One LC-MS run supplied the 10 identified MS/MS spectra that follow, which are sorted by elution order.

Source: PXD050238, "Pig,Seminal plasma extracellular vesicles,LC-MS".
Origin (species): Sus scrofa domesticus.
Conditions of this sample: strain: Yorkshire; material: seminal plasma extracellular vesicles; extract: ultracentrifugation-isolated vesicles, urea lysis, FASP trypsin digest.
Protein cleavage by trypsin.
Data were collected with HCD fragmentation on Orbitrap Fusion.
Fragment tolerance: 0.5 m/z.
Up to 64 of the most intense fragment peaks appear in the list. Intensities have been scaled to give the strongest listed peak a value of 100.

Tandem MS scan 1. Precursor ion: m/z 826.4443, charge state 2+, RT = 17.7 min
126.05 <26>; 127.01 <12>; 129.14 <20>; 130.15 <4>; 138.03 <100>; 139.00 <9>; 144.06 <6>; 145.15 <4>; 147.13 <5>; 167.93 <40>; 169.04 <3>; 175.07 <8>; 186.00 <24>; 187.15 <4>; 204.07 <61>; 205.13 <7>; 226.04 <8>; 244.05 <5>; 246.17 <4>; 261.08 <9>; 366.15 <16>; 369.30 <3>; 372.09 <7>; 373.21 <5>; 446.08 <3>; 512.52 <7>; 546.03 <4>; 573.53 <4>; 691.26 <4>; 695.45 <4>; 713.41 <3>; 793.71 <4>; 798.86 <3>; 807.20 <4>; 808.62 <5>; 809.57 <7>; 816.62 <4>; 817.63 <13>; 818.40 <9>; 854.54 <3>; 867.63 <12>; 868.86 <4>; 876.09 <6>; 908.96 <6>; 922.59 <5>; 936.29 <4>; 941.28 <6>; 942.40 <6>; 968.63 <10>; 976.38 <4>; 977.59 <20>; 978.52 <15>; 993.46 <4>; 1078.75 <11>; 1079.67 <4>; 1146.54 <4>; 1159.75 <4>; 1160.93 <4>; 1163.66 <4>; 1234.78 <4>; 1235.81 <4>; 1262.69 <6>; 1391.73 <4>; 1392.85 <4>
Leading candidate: QVQRPPSEALGVENK [90%]
Precursor error: +3.1 ppm | Share of listed intensity explained: 19% | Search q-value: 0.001 | Order taken from the database: Q1-E8, L10-G11
Ions assigned: 129.14 (y1-18) | 147.13 (y1) | 244.05 (y2-17) | 261.08 (y2) | 366.15 (y7^2+) | 817.63 (prec-18^2+) | 922.59 (b8) | 976.38 (b9-17) | 993.46 (b9) | 1078.75 (a10) | 1146.54 (b11-17) | 1163.66 (b11) | 1234.78 (a12) | 1262.69 (b12) | 1391.73 (b13) | 1392.85 (b13 iso1)

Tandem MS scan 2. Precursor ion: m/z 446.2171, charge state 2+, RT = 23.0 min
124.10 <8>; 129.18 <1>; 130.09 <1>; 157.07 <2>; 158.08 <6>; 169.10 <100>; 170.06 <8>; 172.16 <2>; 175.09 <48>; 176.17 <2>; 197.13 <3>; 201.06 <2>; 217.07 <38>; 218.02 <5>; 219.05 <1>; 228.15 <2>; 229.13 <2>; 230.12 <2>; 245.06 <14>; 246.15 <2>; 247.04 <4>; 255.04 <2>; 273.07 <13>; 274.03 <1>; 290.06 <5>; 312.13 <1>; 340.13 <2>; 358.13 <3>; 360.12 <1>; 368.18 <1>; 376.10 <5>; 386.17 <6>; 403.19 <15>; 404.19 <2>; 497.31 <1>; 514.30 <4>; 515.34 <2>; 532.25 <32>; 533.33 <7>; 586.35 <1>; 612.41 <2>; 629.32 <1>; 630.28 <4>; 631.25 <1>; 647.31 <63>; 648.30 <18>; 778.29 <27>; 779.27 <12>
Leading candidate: LMDELDR [99%]
Precursor error: +3.2 ppm | Share of listed intensity explained: 65% | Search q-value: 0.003 | Taxon: Sus scrofa | Order taken from the database: none
Ions assigned: 158.08 (y1-17) | 175.09 (y1) | 217.07 (a2) | 245.06 (b2) | 273.07 (y2-17) | 290.06 (y2) | 386.17 (y3-17) | 403.19 (y3) | 404.19 (y3 iso1) | 514.30 (y4-18) | 515.34 (y4-18 iso1) | 532.25 (y4) | 533.33 (y4 iso1) | 630.28 (y5-17) | 631.25 (y5-17 iso1) | 647.31 (y5) | 648.30 (y5 iso1) | 778.29 (y6) | 779.27 (y6 iso1)

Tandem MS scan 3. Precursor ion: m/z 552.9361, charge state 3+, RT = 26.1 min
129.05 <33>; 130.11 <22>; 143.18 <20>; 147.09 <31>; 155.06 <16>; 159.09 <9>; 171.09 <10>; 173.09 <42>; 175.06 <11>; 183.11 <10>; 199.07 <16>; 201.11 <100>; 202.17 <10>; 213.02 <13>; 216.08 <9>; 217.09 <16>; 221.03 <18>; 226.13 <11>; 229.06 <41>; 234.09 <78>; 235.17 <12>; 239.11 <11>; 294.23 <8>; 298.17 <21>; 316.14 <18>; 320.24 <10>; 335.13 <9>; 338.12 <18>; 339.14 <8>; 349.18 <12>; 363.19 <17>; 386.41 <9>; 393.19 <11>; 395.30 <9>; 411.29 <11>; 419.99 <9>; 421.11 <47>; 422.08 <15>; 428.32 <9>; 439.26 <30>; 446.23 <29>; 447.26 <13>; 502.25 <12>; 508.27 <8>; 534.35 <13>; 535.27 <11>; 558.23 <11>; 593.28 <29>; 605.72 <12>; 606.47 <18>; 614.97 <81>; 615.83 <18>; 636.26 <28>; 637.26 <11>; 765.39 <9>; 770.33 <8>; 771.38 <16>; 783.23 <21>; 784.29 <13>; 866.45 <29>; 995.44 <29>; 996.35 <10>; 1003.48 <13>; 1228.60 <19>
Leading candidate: VESLPGAHGTDFPDSK [99%]
Precursor error: +4.4 ppm | Share of listed intensity explained: 52% | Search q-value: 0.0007 | Order taken from the database: V1-E2, P5-A7, G9-D11
Ions assigned: 129.05 (y1-18) | 147.09 (y1) | 175.06 (y3^2+) | 201.11 (a2) | 216.08 (y2-18) | 217.09 (y2-17) | 229.06 (b2) | 234.09 (y2) | 298.17 (b3-18) | 316.14 (b3) | 349.18 (y3) | 411.29 (b4-18) | 446.23 (y4) | 502.25 (y9^2+) | 508.27 (b5-18) | 593.28 (y5) | 606.47 (b12^2+) | 614.97 (y12^2+) | 636.26 (b7-18) | 637.26 (b7-18 iso1) | 866.45 (y8) | 1003.48 (y9) | 1228.60 (y12)

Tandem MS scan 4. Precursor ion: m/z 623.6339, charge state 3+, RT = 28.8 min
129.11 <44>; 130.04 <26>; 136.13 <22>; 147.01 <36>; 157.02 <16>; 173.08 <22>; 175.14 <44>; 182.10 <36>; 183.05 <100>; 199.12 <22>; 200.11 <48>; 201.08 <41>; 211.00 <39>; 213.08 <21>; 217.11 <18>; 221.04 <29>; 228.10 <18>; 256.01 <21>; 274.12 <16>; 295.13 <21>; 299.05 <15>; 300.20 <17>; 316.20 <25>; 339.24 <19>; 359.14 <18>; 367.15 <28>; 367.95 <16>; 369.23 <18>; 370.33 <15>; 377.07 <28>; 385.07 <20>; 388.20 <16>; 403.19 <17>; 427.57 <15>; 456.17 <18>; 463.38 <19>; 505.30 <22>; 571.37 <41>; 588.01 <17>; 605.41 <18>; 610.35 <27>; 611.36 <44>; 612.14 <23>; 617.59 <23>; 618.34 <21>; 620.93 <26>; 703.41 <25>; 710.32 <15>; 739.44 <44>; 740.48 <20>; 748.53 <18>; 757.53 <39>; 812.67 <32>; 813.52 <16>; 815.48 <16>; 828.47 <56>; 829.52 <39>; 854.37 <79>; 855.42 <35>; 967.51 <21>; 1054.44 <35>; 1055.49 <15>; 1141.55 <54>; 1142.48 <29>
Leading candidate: QVQGSEVSSIDEFC[Carbamidomethyl]RK [99%]
Precursor error: +3.4 ppm | Share of listed intensity explained: 40% | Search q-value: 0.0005 | Taxon: Sus scrofa | Order taken from the database: Q1-V2, G4-E6, C14-R15
Ions assigned: 129.11 (y1-18) | 147.01 (y1) | 200.11 (a2) | 228.10 (b2) | 463.38 (y3) | 505.30 (y13^3+) | 571.37 (y9^2+) | 610.35 (y4) | 617.59 (prec-18^3+) | 620.93 (y10^2+) | 710.32 (b7-18) | 739.44 (y5) | 740.48 (y5 iso1) | 748.53 (y13-18^2+) | 757.53 (y13^2+) | 815.48 (b8) | 854.37 (y6) | 855.42 (y6 iso1) | 967.51 (y7) | 1054.44 (y8) | 1055.49 (y8 iso1) | 1141.55 (y9) | 1142.48 (y9 iso1)

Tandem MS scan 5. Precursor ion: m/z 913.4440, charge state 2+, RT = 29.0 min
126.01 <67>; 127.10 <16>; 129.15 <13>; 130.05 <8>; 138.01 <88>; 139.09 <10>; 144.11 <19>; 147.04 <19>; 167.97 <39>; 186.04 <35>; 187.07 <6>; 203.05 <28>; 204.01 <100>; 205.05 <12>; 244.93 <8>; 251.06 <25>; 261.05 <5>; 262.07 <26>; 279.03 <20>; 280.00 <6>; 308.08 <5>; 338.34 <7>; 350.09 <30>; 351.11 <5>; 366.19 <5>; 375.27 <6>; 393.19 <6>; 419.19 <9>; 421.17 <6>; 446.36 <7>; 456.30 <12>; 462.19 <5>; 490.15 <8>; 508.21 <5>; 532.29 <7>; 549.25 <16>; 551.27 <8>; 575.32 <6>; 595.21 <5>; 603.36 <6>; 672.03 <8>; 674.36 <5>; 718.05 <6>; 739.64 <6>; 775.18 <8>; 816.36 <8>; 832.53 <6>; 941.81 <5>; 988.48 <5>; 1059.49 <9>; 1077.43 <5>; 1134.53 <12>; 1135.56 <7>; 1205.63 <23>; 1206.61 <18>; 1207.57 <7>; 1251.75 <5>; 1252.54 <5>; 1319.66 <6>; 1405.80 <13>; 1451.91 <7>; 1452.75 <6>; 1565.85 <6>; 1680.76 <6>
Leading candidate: FMAASIASSNRDEALDK [99%]
Precursor error: +3.2 ppm | Share of listed intensity explained: 29% | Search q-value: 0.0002 | Order taken from the database: F1-M2, S8-D12
Ions assigned: 129.15 (y1-18) | 147.04 (y1) | 251.06 (a2) | 261.05 (b2-18) | 262.07 (y2) | 279.03 (b2) | 350.09 (b3) | 351.11 (b3 iso1) | 375.27 (y3) | 393.19 (a4) | 421.17 (b4) | 446.36 (y4) | 490.15 (b5-18) | 508.21 (b5) | 575.32 (y5) | 674.36 (b7-18) | 1134.53 (y10) | 1135.56 (y10 iso1) | 1205.63 (y11) | 1206.61 (y11 iso1) | 1405.80 (y13)

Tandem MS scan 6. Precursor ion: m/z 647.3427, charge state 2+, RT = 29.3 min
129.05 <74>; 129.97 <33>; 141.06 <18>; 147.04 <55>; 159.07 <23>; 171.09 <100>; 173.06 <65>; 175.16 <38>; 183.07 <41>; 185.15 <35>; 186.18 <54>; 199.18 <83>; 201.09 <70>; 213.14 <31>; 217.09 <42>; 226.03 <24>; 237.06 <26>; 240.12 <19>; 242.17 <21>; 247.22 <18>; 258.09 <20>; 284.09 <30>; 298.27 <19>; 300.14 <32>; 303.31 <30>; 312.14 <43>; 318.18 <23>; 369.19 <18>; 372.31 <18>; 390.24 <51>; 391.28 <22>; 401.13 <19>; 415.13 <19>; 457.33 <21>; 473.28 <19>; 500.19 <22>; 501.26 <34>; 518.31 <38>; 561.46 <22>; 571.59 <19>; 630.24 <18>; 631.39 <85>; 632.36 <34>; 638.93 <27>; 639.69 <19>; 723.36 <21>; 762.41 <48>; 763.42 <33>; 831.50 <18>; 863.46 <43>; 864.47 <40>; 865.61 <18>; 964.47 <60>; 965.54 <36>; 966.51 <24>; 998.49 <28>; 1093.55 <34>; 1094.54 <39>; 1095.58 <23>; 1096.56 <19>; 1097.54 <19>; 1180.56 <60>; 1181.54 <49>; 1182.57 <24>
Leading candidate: ISETTMLQSGVK [99%]
Precursor error: +4.8 ppm | Share of listed intensity explained: 43% | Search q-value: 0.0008 | Order taken from the database: G10-V11
Ions assigned: 129.05 (y1-18) | 147.04 (y1) | 173.06 (a2) | 183.07 (b2-18) | 201.09 (b2) | 303.31 (y3) | 312.14 (b3-18) | 372.31 (y4-18) | 390.24 (y4) | 500.19 (y5-18) | 518.31 (y5) | 631.39 (y6) | 632.36 (y6 iso1) | 762.41 (y7) | 863.46 (y8) | 964.47 (y9) | 965.54 (y9 iso1) | 1093.55 (y10) | 1180.56 (y11) | 1181.54 (y11 iso1)

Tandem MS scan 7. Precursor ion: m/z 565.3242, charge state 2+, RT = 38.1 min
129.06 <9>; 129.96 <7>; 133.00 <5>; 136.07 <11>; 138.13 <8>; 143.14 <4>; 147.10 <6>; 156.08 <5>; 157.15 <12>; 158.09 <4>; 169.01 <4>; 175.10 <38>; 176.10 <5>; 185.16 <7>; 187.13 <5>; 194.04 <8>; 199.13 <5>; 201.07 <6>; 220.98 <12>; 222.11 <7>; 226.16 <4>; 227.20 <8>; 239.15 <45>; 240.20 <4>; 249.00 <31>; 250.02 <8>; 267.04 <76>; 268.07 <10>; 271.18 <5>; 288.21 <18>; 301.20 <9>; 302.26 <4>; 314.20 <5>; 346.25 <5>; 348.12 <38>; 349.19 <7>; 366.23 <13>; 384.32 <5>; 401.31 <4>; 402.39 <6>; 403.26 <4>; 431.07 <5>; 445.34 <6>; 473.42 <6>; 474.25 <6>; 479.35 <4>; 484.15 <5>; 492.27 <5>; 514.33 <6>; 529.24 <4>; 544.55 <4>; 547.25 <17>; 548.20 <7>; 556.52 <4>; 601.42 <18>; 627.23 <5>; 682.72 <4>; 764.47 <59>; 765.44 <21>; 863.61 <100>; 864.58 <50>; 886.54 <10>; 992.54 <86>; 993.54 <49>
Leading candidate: HEVYSLLIR [99%]
Precursor error: +4.2 ppm | Share of listed intensity explained: 69% | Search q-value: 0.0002 | Order taken from the database: none
Ions assigned: 136.07 (imm(Y)) | 157.15 (y1-18) | 175.10 (y1) | 239.15 (a2) | 267.04 (b2) | 271.18 (y2-17) | 288.21 (y2) | 301.20 (y5^2+) | 348.12 (b3-18) | 366.23 (b3) | 384.32 (y3-17) | 401.31 (y3) | 514.33 (y4) | 529.24 (b4) | 601.42 (y5) | 764.47 (y6) | 765.44 (y6 iso1) | 863.61 (y7) | 864.58 (y7 iso1) | 992.54 (y8) | 993.54 (y8 iso1)

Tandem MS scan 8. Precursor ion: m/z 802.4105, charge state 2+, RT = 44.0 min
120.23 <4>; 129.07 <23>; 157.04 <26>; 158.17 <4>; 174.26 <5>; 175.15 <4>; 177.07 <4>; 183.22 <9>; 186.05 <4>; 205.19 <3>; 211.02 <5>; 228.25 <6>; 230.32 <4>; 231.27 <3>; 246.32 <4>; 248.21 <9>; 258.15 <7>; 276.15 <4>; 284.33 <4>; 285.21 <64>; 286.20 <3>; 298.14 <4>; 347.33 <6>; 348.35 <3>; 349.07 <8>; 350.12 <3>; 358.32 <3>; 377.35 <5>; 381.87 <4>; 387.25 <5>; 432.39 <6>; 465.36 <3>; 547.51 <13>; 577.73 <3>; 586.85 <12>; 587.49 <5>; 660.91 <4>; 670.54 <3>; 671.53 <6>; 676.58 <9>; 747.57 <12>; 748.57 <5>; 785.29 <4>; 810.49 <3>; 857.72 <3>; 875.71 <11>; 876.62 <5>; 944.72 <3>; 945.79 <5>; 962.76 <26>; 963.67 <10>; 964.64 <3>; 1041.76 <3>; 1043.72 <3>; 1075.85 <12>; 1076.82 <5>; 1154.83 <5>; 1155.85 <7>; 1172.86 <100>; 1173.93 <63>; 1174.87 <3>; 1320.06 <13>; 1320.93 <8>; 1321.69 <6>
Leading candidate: GVQFPLSQAEAETAR [99%]
Precursor error: +3.9 ppm | Share of listed intensity explained: 66% | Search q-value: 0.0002 | Taxon: Sus scrofa | Order taken from the database: G1-Q3, A11-E12, A14-R15
Ions assigned: 120.23 (imm(F)) | 246.32 (y2) | 285.21 (b3) | 347.33 (y3) | 432.39 (b4) | 547.51 (y5) | 586.85 (y11^2+) | 676.58 (y6) | 747.57 (y7) | 748.57 (y7 iso1) | 875.71 (y8) | 876.62 (y8 iso1) | 944.72 (y9-18) | 945.79 (y9-17) | 962.76 (y9) | 963.67 (y9 iso1) | 1075.85 (y10) | 1076.82 (y10 iso1) | 1154.83 (y11-18) | 1155.85 (y11-17) | 1172.86 (y11) | 1173.93 (y11 iso1) | 1320.06 (y12) | 1320.93 (y12 iso1)

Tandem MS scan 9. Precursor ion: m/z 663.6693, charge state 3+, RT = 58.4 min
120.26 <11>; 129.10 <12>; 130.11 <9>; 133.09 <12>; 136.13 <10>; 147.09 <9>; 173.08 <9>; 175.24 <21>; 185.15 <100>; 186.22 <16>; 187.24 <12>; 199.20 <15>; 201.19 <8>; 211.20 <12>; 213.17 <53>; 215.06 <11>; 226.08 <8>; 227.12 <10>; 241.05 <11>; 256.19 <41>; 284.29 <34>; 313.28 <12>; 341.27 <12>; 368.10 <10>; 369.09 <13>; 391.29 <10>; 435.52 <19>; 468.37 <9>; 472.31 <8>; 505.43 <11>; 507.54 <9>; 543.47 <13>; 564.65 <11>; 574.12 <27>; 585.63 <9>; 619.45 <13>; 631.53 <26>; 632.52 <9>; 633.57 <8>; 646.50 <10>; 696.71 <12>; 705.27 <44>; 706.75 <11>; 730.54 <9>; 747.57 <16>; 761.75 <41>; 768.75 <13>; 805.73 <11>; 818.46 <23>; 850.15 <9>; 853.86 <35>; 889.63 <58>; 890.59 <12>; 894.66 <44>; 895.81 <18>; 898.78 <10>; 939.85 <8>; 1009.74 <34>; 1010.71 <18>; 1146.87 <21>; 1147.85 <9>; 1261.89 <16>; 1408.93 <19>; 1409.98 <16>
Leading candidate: VLAAIIFDHDFQNSNER [99%]
Precursor error: +5.5 ppm | Share of listed intensity explained: 58% | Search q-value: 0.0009 | Order taken from the database: V1-L2, A4-I5, S14-E16
Ions assigned: 120.26 (imm(F)) | 175.24 (y1) | 185.15 (a2) | 213.17 (b2) | 256.19 (a3) | 284.29 (b3) | 468.37 (b5) | 505.43 (y4) | 574.12 (y9^2+) | 619.45 (y5) | 631.53 (y10^2+) | 705.27 (y11^2+) | 730.54 (y6-17) | 747.57 (y6) | 761.75 (y12^2+) | 853.86 (y14^2+) | 894.66 (y7) | 895.81 (y7 iso1) | 1009.74 (y8) | 1010.71 (y8 iso1) | 1146.87 (y9) | 1147.85 (y9 iso1) | 1261.89 (y10) | 1408.93 (y11) | 1409.98 (y11 iso1)

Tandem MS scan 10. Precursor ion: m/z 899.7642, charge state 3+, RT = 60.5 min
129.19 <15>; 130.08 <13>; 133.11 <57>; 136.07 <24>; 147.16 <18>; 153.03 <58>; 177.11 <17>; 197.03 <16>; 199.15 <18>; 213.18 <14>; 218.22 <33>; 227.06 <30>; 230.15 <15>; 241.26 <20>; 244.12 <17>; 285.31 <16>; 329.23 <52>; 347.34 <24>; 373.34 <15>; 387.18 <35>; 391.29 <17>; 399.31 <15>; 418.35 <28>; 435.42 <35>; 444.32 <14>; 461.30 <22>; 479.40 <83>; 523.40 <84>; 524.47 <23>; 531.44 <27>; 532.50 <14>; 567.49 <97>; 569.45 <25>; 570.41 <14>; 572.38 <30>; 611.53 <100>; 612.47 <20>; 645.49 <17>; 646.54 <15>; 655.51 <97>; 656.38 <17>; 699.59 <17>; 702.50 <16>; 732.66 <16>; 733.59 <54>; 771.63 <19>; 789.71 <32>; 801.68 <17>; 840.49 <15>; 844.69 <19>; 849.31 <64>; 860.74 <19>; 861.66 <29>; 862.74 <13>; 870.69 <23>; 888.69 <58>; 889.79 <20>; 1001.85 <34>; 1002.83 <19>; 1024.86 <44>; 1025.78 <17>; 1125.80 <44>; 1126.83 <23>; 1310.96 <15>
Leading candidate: SPDVGLYGVIPEC[Carbamidomethyl]GQTYQSDLAEAK [99%]
Precursor error: +2.5 ppm | Share of listed intensity explained: 39% | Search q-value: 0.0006 | Order taken from the database: S1-V4, G5-L6, P11-C13, G14-Q15, S19-D20
Ions assigned: 136.07 (imm(Y)) | 147.16 (y1) | 218.22 (y2) | 347.34 (y3) | 399.31 (b4) | 418.35 (y4) | 531.44 (y5) | 569.45 (b6) | 732.66 (b7) | 733.59 (y7) | 771.63 (b8-18) | 789.71 (b8) | 844.69 (y8-17) | 849.31 (y15^2+) | 860.74 (a9) | 861.66 (y8) | 862.74 (y8 iso1) | 870.69 (b9-18) | 888.69 (b9) | 889.79 (b9 iso1) | 1001.85 (b10) | 1002.83 (b10 iso1) | 1024.86 (y9) | 1025.78 (y9 iso1) | 1125.80 (y10) | 1126.83 (y10 iso1) | 1310.96 (y12)